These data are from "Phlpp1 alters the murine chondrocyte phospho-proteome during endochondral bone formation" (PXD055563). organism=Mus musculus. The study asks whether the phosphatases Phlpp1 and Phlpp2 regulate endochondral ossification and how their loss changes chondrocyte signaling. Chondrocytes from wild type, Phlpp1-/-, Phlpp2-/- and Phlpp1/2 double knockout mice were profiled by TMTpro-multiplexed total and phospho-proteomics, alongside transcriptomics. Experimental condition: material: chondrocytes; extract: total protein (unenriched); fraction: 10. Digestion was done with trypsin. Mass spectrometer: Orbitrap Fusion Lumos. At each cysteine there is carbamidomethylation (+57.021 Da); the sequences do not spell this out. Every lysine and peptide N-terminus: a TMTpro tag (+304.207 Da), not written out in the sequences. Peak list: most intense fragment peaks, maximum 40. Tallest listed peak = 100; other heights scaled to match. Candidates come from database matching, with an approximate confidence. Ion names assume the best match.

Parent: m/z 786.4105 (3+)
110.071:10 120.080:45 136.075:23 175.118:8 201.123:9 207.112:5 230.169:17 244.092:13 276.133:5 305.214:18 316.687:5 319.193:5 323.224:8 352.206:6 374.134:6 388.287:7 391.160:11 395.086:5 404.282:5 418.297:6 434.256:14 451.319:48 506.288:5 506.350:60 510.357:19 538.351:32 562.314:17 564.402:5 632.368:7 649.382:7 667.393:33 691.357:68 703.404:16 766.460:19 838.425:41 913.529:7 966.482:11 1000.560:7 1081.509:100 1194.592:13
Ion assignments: 1081.509: b6 | 691.357: b3 | 451.319: y1 | 120.080: imm(F) | 838.425: b4 | 667.393: y3 | 538.351: y2 | 136.075: imm(Y) | 766.460: y4 | 305.214: tag ion | 562.314: b2 | 434.256: b1 | 244.092: internal QD | 1194.592: b7 | 966.482: b5 | 391.160: internal FQD | 649.382: y3-18 | 1000.560: y6 | 913.529: y5 | 276.133: internal FQ
Sequence: EQEFQDIYSFVESK
Probability: 99%
Other possibilities: nothing close
Modified residues: only the fixed ones
Calculated mass: 2356.2084 Da
Explained intensity: 72%
Protein: Origin recognition complex subunit 1 (Orc1, Q9Z1N2)